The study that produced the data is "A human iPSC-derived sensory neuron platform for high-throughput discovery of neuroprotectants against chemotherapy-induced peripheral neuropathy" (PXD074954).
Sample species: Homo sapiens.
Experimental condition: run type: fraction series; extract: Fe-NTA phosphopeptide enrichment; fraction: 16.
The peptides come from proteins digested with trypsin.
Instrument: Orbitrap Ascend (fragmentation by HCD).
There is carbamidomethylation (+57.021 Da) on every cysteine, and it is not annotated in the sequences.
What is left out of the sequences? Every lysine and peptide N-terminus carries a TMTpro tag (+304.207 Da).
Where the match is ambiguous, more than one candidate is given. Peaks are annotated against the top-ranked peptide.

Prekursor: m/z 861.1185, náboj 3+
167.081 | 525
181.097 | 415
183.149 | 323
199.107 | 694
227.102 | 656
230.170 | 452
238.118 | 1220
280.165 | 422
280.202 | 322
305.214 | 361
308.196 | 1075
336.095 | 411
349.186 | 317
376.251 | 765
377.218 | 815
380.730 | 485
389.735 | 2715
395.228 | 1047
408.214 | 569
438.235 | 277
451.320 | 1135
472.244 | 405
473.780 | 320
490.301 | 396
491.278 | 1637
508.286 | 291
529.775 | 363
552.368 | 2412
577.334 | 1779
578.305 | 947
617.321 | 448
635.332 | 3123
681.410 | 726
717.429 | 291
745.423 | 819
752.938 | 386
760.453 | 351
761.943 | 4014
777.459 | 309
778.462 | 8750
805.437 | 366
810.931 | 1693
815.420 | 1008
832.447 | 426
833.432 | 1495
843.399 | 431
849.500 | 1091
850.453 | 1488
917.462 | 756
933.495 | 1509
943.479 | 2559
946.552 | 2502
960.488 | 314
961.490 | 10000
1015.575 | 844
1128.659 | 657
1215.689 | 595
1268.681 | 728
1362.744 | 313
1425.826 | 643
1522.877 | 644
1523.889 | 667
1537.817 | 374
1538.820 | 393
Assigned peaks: 451.320 = y1, 552.368 = y2, 681.410 = y3, 778.462 = y4, 389.735 = y4++, 849.500 = y5, 946.552 = y6, 473.780 = y6++, 810.931 = y12++, 376.251 = b1, 491.278 = b2, 578.305 = b3, 635.332 = b4, 833.432 = b6, 961.490 = b7, 1268.681 = b10, 760.453 = y4-H2O, 380.730 = y4-H2O++, 1015.575 = y7-H3PO4, 508.286 = y7-H3PO4++, 1128.659 = y8-H3PO4, 1215.689 = y9-H3PO4, 1425.826 = y11-H3PO4, 1522.877 = y12-H3PO4, 761.943 = y12-H3PO4++, 617.321 = b4-H2O, 815.420 = b6-H2O, 943.479 = b7-H2O, 1537.817 = b13-H3PO4, 805.437 = a6, 933.495 = a7, 181.097 = PT-H2O internal, 199.107 = PT internal, 227.102 = PE internal, 308.196 = PPL internal, 336.095 = S[+79.9663]PA internal, 395.228 = PPLS internal, 305.214 = cleaved tag, 1523.889 = y12-H3PO4 M+1, 1538.820 = b13-H3PO4 M+1
Proposed sequence: ADSGPTQPPLSLS[+79.9663]PAPETK
Match probability: 0.99
Modified residues: phosphorylation on S13 | Elemental formula: C98[13C]14H184N23[15N]4O39P | Calculated monoisotopic mass: 2580.3333 Da | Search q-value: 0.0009